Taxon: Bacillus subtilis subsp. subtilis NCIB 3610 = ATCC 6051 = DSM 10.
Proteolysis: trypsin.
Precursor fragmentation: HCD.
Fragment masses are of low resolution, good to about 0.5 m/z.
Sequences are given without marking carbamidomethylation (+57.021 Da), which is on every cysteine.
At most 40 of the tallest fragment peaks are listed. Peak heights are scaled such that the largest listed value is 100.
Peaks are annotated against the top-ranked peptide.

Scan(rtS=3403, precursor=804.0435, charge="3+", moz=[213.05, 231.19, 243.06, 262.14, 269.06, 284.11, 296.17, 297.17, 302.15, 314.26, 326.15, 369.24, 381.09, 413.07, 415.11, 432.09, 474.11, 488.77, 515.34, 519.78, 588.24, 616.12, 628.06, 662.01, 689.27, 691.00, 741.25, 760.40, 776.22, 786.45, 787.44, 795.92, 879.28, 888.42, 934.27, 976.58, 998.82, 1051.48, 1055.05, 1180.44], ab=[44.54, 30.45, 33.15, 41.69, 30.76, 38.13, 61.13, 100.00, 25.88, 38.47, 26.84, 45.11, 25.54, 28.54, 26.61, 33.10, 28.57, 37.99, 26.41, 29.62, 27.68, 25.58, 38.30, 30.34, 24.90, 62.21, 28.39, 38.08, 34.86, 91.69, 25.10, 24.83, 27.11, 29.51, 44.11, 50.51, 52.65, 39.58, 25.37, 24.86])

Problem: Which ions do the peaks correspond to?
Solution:
y2 +DK	262.14
y4 +LV	474.11
y7 +FEE	879.28
y8 +P	976.58
y8++	488.77
y10++ +DY	628.06
y12++ +HQ	760.40
y15++ +AFE	934.27
y16++ +E	998.82
y17++ +L	1055.05
b2 +ET	231.19
b3 +A	302.15
b4 +L	415.11
b3-H2O	284.11

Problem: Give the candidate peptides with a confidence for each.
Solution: ETALEAFEHQDYPFEELVDK [0.99]

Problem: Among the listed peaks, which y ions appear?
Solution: y2, y4, y7, y8, y10, y12, y15, y16 and y17.